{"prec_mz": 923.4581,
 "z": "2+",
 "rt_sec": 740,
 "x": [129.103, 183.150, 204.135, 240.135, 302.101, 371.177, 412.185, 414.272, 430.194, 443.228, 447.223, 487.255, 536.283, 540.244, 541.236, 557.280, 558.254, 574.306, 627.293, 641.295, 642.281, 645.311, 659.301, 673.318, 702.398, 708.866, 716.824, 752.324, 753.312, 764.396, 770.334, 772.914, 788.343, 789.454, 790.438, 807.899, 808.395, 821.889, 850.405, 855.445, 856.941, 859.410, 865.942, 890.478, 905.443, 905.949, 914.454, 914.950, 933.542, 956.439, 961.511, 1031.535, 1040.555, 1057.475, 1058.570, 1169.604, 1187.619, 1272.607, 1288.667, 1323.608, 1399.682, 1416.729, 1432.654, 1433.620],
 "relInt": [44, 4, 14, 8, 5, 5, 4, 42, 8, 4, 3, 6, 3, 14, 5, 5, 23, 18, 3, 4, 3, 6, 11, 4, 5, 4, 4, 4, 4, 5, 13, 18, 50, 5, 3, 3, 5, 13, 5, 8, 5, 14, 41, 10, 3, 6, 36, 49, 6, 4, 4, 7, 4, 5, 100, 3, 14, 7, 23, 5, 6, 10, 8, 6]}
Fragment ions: 204.135 y_2 +GK; 414.272 y_4 +PI; 574.306 y_5 +C[+57.0215]; 702.398 y_6 +K; 890.478 y_8 +TS; 961.511 y_9 +A; 1058.570 y_10 +P; 1187.619 y_11 +E; 1288.667 y_12 +T; 1416.729 y_13 +Q; 708.866 y_13^2+; 772.914 y_14^2+ +K; 865.942 y_16^2+ +GE; 302.101 b_3 +DGE; 430.194 b_4 +K; 558.254 b_5 +Q; 659.301 b_6 +T; 788.343 b_7 +E; 956.439 b_9 +PA; 1057.475 b_10 +T; 1272.607 b_12 +SK; 1432.654 b_13 +C[+57.0215]; 716.824 b_13^2+; 821.889 b_15^2+ +PI; 850.405 b_16^2+ +G; 129.103 y_1-18; 557.280 y_5-17; 1040.555 y_10-18; 1169.604 y_11-18; 1399.682 y_13-17; 764.396 y_14-17^2+; 856.941 y_16-18^2+; 412.185 b_4-18; 540.244 b_5-18; 541.236 b_5-17; 641.295 b_6-18; 642.281 b_6-17; 770.334 b_7-18; 914.454 precursor-18^2+; 914.950 precursor-17^2+; 371.177 internal C[+57.0215]PI; 443.228 internal GEKQ; 487.255 internal EKQT
Peptide call: DGEKQTEPATSKC[+57.0215]PIGK, 99%
Theoretical neutral mass: 1844.8938 Da
Error: +4.2 ppm
Intensity explained: 85%
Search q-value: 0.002
Source protein: Beta-defensin 22 (Defb22, Q8BVC1)
Residues: 40-56
Residues whose order the peaks leave open: G2-E3, P14-I15

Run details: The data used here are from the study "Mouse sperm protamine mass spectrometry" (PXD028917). Species of origin: Mus musculus. Conditions of this sample: material: sperm; extract: acid-extracted protein, gel band of protamine 1 and 2. Proteins were cut into peptides with trypsin. The mass spectrometer was Q Exactive.